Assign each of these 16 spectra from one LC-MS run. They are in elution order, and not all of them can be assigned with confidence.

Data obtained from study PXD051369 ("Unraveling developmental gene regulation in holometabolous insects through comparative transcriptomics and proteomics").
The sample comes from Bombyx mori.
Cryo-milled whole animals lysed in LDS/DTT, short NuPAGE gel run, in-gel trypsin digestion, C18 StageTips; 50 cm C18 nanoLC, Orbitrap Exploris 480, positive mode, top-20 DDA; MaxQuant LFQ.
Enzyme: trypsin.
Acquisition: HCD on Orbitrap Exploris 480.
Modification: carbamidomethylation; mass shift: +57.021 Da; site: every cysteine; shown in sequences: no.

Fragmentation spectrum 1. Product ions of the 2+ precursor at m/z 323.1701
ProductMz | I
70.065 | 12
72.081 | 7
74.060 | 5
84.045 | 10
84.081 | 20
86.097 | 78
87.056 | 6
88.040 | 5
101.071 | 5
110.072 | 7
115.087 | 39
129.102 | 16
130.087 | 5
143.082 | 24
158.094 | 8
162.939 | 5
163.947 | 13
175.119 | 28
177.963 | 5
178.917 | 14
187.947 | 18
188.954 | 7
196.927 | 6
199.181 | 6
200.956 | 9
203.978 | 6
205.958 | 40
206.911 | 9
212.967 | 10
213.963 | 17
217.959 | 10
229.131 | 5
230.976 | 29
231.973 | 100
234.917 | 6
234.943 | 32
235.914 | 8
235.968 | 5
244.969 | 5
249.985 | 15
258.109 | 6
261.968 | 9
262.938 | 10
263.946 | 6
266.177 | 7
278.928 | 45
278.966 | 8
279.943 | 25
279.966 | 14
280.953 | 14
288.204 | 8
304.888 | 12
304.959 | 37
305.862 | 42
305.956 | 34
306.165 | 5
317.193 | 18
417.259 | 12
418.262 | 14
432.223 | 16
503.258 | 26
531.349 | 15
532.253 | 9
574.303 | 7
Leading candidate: unassigned

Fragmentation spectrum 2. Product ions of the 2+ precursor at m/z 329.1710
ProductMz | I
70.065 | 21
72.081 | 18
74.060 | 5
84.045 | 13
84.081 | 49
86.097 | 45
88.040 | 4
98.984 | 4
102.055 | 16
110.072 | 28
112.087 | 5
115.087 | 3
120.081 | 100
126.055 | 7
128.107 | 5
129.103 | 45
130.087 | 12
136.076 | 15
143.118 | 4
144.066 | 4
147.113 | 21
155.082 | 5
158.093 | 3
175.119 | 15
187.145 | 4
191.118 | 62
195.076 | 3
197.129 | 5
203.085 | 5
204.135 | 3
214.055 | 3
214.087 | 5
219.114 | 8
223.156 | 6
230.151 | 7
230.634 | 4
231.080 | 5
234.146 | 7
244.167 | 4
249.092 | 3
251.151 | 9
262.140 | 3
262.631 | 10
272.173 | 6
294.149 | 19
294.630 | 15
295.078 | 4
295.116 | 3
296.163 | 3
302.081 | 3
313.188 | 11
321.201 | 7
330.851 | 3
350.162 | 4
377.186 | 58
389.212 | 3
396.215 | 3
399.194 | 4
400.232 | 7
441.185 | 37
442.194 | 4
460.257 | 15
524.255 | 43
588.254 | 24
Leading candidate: no confident match

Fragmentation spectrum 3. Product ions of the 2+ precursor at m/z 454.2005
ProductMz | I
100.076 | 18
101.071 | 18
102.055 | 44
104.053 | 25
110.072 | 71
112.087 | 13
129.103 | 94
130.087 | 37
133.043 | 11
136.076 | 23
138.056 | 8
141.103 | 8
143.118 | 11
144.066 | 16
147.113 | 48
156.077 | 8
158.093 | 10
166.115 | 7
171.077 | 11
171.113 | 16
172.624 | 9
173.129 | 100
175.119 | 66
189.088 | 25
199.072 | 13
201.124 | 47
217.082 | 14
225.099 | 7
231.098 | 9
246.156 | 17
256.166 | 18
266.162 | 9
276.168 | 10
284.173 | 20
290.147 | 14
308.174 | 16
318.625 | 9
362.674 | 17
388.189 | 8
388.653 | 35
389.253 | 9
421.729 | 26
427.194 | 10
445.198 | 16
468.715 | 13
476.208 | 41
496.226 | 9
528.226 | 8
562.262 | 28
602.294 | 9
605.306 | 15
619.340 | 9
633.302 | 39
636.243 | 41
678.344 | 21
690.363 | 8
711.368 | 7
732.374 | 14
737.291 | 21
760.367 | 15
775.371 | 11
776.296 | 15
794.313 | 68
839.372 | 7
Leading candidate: LGTCGEDR
Confidence: good, 95%
Order taken from the database: G5-E6
Identified fragments:
y1 175.119
y2 290.147
y4 476.208
y5 636.243
y5^2 318.625
y6 737.291
y7 794.313
b2 171.113
y1-NH3 158.093
y7-H2O 776.296
y7-H2O^2 388.653
a2 143.118
p-H2O^2 445.198
imm. E 102.055
imm. R-NH3 112.087
imm. C(cam) 133.043

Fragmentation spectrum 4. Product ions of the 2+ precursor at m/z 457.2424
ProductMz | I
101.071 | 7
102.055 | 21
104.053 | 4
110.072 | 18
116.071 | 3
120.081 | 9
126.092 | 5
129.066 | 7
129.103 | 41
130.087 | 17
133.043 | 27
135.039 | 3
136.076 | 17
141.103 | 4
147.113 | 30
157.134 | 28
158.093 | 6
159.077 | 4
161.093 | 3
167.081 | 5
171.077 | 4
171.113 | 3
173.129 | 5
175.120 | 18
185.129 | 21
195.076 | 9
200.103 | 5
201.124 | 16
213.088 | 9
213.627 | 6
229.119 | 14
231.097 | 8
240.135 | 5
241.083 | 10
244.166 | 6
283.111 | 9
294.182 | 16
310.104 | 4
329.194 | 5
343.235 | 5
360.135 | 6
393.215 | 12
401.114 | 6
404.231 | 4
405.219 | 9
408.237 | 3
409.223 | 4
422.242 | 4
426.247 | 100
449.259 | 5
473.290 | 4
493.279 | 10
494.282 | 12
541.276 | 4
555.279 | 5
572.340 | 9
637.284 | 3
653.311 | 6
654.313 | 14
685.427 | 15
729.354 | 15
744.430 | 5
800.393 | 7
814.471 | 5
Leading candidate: LASTDPPGR
Confidence: good, 95%
Source protein: Serine carboxypeptidase-like 51 (A0A8R1WHH7) | Order taken from the database: S3-T4, P7-G8
Identified fragments:
y1 175.120
y3 329.194
y4 426.247
y4^2 213.627
y5 541.276
y7 729.354
y8 800.393
b2 185.129
y1-NH3 158.093
y4-H2O 408.237
y4-NH3 409.223
a2 157.134
a3 244.166

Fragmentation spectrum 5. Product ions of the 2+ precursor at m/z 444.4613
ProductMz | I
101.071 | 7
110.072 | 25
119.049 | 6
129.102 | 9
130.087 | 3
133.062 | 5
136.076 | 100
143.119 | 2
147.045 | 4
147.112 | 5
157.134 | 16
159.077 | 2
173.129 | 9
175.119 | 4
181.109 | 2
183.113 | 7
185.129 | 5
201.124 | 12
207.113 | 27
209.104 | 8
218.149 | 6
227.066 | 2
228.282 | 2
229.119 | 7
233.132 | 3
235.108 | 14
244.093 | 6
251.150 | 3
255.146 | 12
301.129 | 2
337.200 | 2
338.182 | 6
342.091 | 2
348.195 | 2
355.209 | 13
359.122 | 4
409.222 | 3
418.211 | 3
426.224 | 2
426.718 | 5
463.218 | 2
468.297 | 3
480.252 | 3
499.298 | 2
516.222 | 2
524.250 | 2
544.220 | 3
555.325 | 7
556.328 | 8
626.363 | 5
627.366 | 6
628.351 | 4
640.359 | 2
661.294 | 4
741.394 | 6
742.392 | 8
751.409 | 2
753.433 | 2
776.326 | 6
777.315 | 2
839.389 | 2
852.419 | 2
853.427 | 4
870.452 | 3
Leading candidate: not identified
Several fragments fit a peptide of similar m/z: YALDQDASLHAK (3+, m/z 444.56): y1 147.112, y2 218.149, b2 235.108, b3 348.195, y3 355.209, b4 463.218, y5 555.325, y6 626.363, y7 741.394

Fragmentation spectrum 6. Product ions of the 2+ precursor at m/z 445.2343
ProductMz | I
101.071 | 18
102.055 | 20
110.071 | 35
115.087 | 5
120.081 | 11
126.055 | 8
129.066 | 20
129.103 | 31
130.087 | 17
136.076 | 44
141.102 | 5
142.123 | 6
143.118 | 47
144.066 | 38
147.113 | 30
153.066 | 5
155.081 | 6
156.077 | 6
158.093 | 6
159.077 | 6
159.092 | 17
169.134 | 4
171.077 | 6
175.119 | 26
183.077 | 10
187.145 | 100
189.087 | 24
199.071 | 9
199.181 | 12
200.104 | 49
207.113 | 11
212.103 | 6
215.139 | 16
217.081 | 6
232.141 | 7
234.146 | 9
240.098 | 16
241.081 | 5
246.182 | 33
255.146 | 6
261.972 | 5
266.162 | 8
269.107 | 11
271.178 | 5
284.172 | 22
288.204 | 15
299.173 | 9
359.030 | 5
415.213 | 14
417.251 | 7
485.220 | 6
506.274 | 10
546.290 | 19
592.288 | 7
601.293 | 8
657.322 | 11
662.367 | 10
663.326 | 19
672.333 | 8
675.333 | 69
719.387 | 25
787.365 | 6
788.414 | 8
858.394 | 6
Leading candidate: TLEEELR
Confidence: firm, 99%
Order taken from the database: none
Identified fragments:
y1 175.119
y2 288.204
y3 417.251
y4 546.290
y5 675.333
y6 788.414
b2 215.139
y1-NH3 158.093
y2-NH3 271.178
y5-H2O 657.322
a2 187.145
imm. E 102.055
Likely interfering peptide: DTEQADAWMHK (3+, m/z 444.53): y1 147.113, b2 217.081, y2 284.172, y3 415.213, y4 601.293, y5 672.333, y7 858.394

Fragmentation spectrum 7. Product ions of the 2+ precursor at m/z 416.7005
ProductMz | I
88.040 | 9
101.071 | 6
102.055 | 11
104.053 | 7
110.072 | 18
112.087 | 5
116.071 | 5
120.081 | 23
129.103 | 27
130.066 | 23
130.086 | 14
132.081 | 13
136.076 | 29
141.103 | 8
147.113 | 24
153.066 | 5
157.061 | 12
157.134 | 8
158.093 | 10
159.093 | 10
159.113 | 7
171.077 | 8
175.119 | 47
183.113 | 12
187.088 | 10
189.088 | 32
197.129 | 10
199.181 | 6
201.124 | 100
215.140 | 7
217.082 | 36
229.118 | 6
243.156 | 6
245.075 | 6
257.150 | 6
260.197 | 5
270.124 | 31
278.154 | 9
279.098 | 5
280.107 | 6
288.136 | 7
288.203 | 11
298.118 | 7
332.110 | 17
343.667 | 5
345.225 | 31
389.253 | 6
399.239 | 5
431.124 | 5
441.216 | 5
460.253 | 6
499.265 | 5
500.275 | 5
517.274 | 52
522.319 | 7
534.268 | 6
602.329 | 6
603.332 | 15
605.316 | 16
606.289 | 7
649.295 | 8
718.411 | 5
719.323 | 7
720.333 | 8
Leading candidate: EWGDGLR
Confidence: good, 95%
Order taken from the database: E1-W2
Identified fragments:
y1 175.119
y2 288.203
y3 345.225
y4 460.253
y5 517.274
y1-NH3 158.093
y5-H2O 499.265
y6-NH3^2 343.667
b2-H2O 298.118
a1 102.055
a2 288.136
imm. D 88.040
imm. R-NH3 112.087
imm. W 159.093

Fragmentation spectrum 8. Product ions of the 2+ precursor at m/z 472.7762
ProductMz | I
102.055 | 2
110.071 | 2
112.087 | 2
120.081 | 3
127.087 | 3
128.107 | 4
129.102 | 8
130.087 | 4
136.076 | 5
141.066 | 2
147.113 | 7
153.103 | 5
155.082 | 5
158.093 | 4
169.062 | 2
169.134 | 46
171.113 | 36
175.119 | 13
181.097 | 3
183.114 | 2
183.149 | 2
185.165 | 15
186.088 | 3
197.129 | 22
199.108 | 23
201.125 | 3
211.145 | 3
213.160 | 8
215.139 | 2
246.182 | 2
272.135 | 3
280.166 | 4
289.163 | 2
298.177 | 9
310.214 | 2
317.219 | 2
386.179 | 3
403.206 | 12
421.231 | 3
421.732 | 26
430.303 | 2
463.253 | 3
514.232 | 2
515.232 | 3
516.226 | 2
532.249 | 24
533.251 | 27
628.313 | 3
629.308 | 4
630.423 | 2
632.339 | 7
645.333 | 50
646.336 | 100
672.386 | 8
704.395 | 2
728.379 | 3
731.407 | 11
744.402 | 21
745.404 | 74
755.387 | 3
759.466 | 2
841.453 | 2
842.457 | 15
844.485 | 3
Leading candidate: ANESILAVK
Confidence: good, 85%
Order taken from the database: A1-N2, S4-I5
Identified fragments:
y1 147.113
y2 246.182
y3 317.219
y4 430.303
y6 630.423
y7 759.466
b2 186.088
y1-H2O 129.102
y1-NH3 130.087
b2-NH3 169.062
a2 158.093
imm. E 102.055

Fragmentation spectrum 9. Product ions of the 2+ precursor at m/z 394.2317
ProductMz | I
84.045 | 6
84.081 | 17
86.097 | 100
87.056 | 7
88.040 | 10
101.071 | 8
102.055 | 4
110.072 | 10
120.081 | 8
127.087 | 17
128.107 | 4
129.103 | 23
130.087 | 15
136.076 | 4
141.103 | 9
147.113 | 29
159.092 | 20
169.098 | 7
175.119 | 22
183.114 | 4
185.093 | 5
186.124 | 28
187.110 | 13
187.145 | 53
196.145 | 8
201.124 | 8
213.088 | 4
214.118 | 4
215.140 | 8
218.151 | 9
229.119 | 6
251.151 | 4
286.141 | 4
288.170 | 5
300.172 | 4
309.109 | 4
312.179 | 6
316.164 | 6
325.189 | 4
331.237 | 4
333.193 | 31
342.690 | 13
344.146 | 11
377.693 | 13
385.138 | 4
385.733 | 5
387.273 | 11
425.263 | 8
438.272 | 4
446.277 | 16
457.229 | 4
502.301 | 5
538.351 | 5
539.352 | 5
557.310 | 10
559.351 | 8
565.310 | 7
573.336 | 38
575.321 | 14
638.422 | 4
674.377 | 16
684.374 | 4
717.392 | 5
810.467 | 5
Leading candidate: LDDLLAK
Confidence: good, 90%
Source protein: Adenylate kinase (100329147, D2Y062) | Order taken from the database: none
Identified fragments:
y1 147.113
y2 218.151
y3 331.237
y5 559.351
y6 674.377
b2 229.119
b3 344.146
b4 457.229
y1-H2O 129.103
y1-NH3 130.087
a2 201.124
imm. K-NH3 84.081
imm. L/I 86.097
imm. D 88.040

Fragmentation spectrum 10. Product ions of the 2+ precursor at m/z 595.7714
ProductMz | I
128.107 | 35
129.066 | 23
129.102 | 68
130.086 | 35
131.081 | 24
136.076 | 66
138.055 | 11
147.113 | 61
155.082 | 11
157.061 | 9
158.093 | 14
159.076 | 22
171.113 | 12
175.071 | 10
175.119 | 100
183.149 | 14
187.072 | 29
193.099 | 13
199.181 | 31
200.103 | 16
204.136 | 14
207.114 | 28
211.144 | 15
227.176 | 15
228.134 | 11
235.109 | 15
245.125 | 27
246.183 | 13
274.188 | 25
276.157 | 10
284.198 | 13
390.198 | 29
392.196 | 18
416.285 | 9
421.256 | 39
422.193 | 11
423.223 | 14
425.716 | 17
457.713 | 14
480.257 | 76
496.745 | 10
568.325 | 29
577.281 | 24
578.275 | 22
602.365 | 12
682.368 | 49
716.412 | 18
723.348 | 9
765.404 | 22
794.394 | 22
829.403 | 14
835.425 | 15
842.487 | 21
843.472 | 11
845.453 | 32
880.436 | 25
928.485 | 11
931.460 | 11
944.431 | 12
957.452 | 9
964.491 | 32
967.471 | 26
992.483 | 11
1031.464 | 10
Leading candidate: none found
Several fragments fit a peptide of similar m/z: ASSDM[+15.9949]NFFVR (2+, m/z 595.27): b2 159.076, y1 175.119, y2 274.188, y3 421.256, y4 568.325, y5 682.368, y6 829.403, y7 944.431, y8 1031.464

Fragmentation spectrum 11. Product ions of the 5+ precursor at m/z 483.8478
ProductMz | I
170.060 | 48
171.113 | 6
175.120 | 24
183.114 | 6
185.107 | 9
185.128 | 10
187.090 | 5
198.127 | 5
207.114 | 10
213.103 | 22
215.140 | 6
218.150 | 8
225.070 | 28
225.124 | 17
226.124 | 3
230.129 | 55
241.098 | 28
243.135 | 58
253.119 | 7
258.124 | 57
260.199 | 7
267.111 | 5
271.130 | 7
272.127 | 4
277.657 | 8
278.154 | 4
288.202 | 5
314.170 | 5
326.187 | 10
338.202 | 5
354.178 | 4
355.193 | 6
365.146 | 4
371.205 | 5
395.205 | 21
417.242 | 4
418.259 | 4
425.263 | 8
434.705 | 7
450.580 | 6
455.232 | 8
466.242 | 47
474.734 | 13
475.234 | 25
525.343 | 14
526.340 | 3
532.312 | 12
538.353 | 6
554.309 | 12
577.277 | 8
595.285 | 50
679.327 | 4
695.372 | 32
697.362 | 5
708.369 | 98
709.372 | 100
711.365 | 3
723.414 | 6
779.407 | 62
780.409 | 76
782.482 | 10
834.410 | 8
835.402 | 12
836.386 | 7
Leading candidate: unidentified
Several fragments fit a peptide of similar m/z: WALEAGYR (2+, m/z 483.25): y1 175.120, b2 258.124, b3 371.205, y3 395.205, y4 466.242, y5 595.285, y6 708.369, y7 779.407

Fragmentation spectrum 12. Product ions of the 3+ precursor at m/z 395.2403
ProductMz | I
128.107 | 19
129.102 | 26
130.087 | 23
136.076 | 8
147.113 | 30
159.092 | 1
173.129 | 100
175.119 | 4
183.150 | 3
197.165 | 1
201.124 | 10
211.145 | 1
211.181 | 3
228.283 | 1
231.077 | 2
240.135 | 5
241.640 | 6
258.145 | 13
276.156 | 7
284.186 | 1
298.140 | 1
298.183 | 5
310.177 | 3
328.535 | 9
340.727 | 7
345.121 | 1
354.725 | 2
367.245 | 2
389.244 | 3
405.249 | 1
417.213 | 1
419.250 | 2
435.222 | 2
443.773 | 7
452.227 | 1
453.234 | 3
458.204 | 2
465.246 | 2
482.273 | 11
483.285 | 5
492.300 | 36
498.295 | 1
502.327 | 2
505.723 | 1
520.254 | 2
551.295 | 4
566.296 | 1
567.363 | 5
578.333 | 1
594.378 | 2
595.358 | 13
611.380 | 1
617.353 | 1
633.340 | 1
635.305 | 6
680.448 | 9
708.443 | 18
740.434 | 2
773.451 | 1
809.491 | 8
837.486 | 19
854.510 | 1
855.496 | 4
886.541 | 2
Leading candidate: KQIQIPTEVK
Confidence: speculative, 30%
Other candidates: KQIQPITEVK (speculative, 5%); KQIQIPTVEK (speculative, 5%)
Identified fragments for the leading candidate:
y1 147.113
b6 708.443
b6^2 354.725
b7 809.491
b7^2 405.249
y1-H2O 129.102
y1-NH3 130.087
b2-NH3 240.135
a6 680.448

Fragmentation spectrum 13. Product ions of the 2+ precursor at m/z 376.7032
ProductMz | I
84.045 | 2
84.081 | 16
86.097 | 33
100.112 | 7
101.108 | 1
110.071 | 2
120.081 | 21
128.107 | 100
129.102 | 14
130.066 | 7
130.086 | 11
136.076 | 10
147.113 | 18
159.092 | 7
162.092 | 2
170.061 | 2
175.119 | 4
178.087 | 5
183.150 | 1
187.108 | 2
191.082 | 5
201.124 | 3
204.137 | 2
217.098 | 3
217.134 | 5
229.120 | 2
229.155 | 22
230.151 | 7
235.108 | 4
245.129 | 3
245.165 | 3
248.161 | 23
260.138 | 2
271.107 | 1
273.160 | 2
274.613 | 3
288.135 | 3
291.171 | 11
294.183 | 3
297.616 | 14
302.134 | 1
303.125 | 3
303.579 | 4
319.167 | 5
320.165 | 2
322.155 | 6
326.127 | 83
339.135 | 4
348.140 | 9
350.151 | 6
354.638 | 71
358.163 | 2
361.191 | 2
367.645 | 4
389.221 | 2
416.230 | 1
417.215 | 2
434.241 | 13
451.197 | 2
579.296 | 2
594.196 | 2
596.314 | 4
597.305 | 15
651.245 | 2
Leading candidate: KMTTSGK
Confidence: speculative, 35%
Identified fragments:
y1 147.113
y2 204.137
y3 291.171
b2 260.138
b3 361.191
y1-H2O 129.102
y1-NH3 130.086
y2-NH3 187.108
y3-H2O 273.160
a1 101.108
imm. K-NH3 84.081

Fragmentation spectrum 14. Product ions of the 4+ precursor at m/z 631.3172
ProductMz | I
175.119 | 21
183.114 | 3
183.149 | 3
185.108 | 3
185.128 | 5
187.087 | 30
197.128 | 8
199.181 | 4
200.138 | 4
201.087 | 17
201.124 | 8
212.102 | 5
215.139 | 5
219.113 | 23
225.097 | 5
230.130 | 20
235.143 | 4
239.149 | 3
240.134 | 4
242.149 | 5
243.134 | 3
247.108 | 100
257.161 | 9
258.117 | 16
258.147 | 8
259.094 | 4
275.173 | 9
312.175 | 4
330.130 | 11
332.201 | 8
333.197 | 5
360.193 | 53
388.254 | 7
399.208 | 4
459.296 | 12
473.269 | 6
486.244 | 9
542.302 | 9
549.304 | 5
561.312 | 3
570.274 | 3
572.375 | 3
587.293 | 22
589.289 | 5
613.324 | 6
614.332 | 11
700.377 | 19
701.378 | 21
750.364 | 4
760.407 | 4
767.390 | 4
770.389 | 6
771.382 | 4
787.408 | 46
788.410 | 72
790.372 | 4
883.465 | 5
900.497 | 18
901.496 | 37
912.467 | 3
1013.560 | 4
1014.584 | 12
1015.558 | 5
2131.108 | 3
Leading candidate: AWAEELFQSHHLSANDNLAIQK
Confidence: tentative, 60%
Identified fragments:
y2 275.173
y3 388.254
y4 459.296
y5 572.375
y2-H2O 257.161
y2-NH3 258.147
a2 230.130

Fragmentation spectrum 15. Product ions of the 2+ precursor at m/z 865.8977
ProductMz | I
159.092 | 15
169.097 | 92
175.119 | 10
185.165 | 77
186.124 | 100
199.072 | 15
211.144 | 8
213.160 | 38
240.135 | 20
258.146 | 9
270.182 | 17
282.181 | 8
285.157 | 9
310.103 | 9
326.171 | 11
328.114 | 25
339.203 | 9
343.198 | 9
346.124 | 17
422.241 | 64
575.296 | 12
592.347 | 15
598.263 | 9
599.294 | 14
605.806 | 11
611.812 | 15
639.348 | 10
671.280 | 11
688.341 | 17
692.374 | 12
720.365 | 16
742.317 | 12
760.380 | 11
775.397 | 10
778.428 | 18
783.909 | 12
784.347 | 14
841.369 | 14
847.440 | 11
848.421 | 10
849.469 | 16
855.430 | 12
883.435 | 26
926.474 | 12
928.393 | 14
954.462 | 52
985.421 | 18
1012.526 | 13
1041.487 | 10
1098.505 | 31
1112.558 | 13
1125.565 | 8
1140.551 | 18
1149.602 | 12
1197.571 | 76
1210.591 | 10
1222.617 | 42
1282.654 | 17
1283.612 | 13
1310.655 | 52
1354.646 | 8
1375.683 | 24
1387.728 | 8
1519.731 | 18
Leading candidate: ESEYPGSDMTLFVQK
Confidence: tentative, 55%
Identified fragments:
y10 1125.565
y11 1222.617
y11^2 611.812
b3 346.124
y2-NH3 258.146
y7-NH3 849.469
b2-H2O 199.072
b3-H2O 328.114

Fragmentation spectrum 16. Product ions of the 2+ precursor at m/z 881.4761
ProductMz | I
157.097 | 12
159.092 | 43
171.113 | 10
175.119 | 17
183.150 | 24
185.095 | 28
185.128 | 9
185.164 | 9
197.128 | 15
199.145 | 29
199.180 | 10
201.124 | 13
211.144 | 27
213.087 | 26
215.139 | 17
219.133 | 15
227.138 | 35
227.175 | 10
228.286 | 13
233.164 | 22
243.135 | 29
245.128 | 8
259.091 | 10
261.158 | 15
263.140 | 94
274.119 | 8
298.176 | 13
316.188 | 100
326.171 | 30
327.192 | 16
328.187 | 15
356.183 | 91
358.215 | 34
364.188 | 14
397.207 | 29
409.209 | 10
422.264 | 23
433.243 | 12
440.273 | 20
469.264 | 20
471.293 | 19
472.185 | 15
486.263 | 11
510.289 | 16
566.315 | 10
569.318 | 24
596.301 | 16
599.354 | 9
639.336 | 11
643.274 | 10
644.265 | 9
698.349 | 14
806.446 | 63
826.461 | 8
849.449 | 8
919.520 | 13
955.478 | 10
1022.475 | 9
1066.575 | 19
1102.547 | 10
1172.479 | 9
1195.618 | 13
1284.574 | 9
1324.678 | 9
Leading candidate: unknown